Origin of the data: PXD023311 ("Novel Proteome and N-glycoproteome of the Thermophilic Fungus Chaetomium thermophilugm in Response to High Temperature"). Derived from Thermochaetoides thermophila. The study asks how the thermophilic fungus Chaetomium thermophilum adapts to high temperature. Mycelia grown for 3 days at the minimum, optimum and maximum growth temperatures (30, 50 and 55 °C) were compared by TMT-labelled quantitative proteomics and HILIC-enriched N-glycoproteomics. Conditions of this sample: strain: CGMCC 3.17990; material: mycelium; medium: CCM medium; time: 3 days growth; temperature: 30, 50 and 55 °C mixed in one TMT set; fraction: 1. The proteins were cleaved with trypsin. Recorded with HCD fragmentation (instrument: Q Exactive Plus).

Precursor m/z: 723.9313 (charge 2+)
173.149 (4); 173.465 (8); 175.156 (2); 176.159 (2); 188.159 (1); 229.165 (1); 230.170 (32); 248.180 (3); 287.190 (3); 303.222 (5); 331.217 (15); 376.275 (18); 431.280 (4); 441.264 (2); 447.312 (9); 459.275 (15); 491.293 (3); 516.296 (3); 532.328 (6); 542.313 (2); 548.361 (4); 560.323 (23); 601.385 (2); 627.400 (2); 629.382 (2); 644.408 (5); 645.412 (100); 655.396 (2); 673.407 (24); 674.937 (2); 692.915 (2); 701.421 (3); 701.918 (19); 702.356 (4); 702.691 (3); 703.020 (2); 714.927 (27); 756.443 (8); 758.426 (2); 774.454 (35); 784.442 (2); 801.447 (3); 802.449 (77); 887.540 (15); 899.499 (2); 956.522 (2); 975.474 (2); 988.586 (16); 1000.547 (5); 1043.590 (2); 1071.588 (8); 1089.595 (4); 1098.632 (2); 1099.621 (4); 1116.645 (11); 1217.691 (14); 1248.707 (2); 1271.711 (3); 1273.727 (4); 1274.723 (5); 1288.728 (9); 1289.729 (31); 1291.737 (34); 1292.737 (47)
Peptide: (+229.16)-TQTLEPTAK(+229.16)
Match confidence: 0.99
Modifications: a TMT 6/10/11-plex tag on the N-terminus and a TMT 6/10/11-plex tag on K9
Molecular formula: C58[13C]8H113N13[15N]2O20
Precursor error: -1.0 ppm
Matched intensity: 67%
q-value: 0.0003
Source protein: ATP synthase subunit 5, mitochondrial (CTHT_0005850, G0RY90)
Species: Chaetomium thermophilum
Fragment matches: 230.170 [intact tag] | 303.222 [a1] | 331.217 [b1] | 376.275 [y1] | 431.280 [a2] | 441.264 [b2-H2O] | 447.312 [y2] | 459.275 [b2] | 532.328 [a3] | 542.313 [b3-H2O] | 548.361 [y3] | 560.323 [b3] | 627.400 [y4-H2O] | 645.412 [y4] | 655.396 [b4-H2O] | 673.407 [b4] | 714.927 [prec-H2O^2] | 756.443 [y5-H2O] | 774.454 [y5] | 784.442 [b5-H2O] | 802.449 [b5] | 887.540 [y6] | 899.499 [b6] | 988.586 [y7] | 1000.547 [b7] | 1043.590 [a8] | 1071.588 [b8] | 1098.632 [y8-H2O] | 1099.621 [y8-NH3] | 1116.645 [y8]